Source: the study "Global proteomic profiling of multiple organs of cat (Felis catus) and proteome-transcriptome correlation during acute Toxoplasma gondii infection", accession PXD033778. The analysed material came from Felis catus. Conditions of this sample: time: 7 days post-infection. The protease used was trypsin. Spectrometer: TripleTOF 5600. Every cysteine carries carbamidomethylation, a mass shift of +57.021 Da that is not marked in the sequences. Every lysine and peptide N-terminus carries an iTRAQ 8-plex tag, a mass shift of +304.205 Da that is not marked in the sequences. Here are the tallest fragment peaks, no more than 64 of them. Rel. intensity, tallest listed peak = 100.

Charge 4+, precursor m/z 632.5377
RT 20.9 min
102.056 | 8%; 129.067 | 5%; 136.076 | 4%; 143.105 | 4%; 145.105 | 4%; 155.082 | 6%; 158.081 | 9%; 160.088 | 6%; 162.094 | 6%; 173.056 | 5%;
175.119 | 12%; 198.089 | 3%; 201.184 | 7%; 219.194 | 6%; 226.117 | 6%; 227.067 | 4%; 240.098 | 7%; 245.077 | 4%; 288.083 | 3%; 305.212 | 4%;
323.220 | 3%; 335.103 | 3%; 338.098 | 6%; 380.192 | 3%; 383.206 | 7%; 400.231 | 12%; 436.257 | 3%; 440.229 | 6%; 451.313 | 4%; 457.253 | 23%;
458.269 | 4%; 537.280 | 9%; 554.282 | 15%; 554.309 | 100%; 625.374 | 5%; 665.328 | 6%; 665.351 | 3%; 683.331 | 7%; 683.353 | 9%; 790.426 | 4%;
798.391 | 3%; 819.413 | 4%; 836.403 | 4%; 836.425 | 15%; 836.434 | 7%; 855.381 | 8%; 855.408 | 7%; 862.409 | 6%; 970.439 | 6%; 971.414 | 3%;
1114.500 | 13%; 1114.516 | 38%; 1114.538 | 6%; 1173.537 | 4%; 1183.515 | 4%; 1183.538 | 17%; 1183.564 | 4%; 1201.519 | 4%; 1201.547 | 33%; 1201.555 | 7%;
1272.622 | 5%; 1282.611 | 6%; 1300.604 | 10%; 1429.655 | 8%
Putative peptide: MREDYDSVEQDGDEPGPQR
Assignment confidence: 99%
Modifications: only the fixed ones
Calculated monoisotopic mass: 2526.1236 Da
Precursor mass error: -0.7 ppm
Explained intensity: 68%
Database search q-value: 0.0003
Source protein: RNA-binding protein 8A (RBM8A, A0ABI7YK54)
Organism: Felis catus
Identified fragments: {"175.119": "y1", "400.231": "y3", "457.253": "y4", "554.309": "y5", "683.353": "y6", "855.408": "y8", "970.439": "y9", "436.257": "b1", "836.425": "b4", "1114.516": "b6", "1201.547": "b7", "1300.604": "b8", "1429.655": "b9", "383.206": "y3-17", "440.229": "y4-17", "537.280": "y5-17", "665.328": "y6-18", "819.413": "b4-17", "1183.538": "b7-18", "1282.611": "b8-18", "1272.622": "a8", "155.082": "internal PG", "173.056": "internal DG", "226.117": "internal PQ", "227.067": "internal ED-18", "245.077": "internal ED", "288.083": "internal DGD", "380.192": "internal PGPQ", "102.056": "immonium E", "136.076": "immonium Y", "305.212": "cleaved tag"}